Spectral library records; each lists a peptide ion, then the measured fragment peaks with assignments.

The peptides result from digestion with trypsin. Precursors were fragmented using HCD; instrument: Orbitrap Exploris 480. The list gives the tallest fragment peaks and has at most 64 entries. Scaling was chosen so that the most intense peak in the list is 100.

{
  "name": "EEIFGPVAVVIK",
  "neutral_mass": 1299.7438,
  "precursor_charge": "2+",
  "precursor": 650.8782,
  "masses": [110.071, 120.080, 129.065, 129.102, 130.086, 133.042, 136.075, 143.118, 147.112, 157.133, 158.092, 159.075, 159.091, 169.097, 169.133, 171.112, 173.128, 175.120, 183.148, 185.128, 185.165, 186.087, 187.070, 187.107, 197.127, 201.123, 213.085, 215.138, 217.081, 229.118, 230.077, 231.097, 233.165, 241.081, 243.133, 254.149, 259.092, 260.196, 268.164, 277.118, 322.175, 325.185, 326.170, 343.159, 354.164, 359.263, 363.114, 363.246, 367.231, 372.177, 384.149, 424.251, 464.259, 472.249, 523.315, 529.368, 643.340, 725.488, 747.371, 764.407, 782.517, 877.477, 879.450, 929.577],
  "heights": [20, 100, 9, 54, 22, 9, 47, 20, 32, 26, 8, 9, 18, 8, 11, 16, 9, 23, 7, 8, 17, 8, 8, 9, 11, 13, 9, 22, 8, 9, 8, 32, 12, 17, 29, 9, 66, 12, 11, 17, 8, 9, 9, 12, 11, 13, 8, 13, 11, 9, 11, 12, 7, 8, 8, 8, 22, 19, 7, 17, 35, 10, 8, 34],
  "assignment": ["", "Imm-F", "", "y1-H2O", "y1-NH3", "", "", "", "y1", "", "", "", "", "", "", "", "", "", "", "", "", "", "", "", "", "", "", "", "", "", "", "a2", "", "b2-H2O", "", "int. GPV", "b2", "y2", "int. PVA", "", "", "int. GPVA", "", "", "b3-H2O", "y3", "", "y7++", "int. PVAV", "b3", "", "", "", "", "", "y5", "", "y7", "", "", "y8", "", "", "y9"]
}
Reliability: 0.99